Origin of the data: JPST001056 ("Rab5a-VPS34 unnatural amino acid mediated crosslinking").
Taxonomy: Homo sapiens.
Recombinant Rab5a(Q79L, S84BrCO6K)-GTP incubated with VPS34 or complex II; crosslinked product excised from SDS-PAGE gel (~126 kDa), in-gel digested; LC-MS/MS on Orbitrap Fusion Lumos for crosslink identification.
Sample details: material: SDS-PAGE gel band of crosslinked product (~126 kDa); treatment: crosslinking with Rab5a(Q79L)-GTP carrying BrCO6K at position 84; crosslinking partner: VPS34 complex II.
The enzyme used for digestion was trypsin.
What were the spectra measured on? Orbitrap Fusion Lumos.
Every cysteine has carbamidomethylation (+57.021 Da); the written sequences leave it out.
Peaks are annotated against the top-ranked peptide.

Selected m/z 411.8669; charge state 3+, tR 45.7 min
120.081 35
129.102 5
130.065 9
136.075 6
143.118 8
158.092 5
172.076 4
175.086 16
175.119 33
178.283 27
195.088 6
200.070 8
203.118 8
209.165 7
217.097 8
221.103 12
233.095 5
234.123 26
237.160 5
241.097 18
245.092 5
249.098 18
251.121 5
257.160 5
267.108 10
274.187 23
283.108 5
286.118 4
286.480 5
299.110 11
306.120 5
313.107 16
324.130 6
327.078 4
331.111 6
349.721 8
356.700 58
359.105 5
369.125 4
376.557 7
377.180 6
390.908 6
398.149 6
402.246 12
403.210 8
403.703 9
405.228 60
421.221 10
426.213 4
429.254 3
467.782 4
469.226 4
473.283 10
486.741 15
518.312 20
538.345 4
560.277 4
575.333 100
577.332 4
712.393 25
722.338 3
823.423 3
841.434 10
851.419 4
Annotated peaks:
mz,ion
175.119,y1 +R
274.187,y2 +V
405.228,y3 +M
203.118,y3++
518.312,y4 +L
575.333,y5 +G
712.393,y6 +H
356.700,y6++
841.434,y7 +E
421.221,y7++
486.741,y8++ +M
560.277,y9++ +F
158.092,y1-NH3
257.160,y2-NH3
823.423,y7-H2O
245.092,b2-NH3
234.123,a2
195.088,internal HG
249.098,internal EH-H2O
267.108,internal EH
306.120,internal EHG-H2O
324.130,internal EHG
398.149,internal MEH
120.081,imm(F)
Candidate: NFMEHGLMVR, almost certain, 99%
Calculated mass: 1232.5794 Da
Protein's organism: Homo sapiens
Precursor neutral mass: 1232.579 Da
Residues whose order the peaks leave open: none